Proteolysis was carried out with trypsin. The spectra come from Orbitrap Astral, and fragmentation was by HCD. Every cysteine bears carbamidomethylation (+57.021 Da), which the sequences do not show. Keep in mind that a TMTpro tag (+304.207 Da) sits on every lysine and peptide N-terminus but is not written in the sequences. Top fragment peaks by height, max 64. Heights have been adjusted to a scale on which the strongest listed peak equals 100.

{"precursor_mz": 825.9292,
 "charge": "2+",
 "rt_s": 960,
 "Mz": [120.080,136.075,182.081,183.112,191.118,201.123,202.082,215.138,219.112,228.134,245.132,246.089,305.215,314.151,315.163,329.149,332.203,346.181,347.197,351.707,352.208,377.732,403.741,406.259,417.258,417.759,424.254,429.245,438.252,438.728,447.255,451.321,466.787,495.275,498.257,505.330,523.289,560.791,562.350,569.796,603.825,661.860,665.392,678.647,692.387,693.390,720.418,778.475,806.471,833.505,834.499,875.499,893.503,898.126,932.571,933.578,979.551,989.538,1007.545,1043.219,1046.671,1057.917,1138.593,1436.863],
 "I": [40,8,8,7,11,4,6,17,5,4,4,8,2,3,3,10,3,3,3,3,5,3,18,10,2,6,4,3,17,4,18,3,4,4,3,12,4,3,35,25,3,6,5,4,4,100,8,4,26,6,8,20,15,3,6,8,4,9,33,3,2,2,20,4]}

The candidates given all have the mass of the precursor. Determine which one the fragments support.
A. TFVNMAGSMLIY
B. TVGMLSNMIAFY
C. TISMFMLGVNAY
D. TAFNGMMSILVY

Choose B, TVGMLSNMIAFY. Ion types: b and y; matched: 2 for A, 10 for B, 2 for C and 2 for D.

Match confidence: 0.99
Marked peaks: {"immonium F": 120.080, "immonium Y": 136.075, "y1": 182.081, "int LS-H2O": 183.112, "int AF-CO": 191.118, "int LS": 201.123, "int SN": 202.082, "int AF": 219.112, "int ML": 245.132, "int NM": 246.089, "tag ion": 305.215, "int LSN": 315.163, "y2": 329.149, "b1": 406.259, "b2": 505.330, "b3": 562.350, "a4": 665.392, "b4": 693.390, "a5": 778.475, "b5": 806.471, "b6-H2O": 875.499, "b6": 893.503, "a7": 979.551, "b7-H2O": 989.538, "b7": 1007.545, "b8": 1138.593}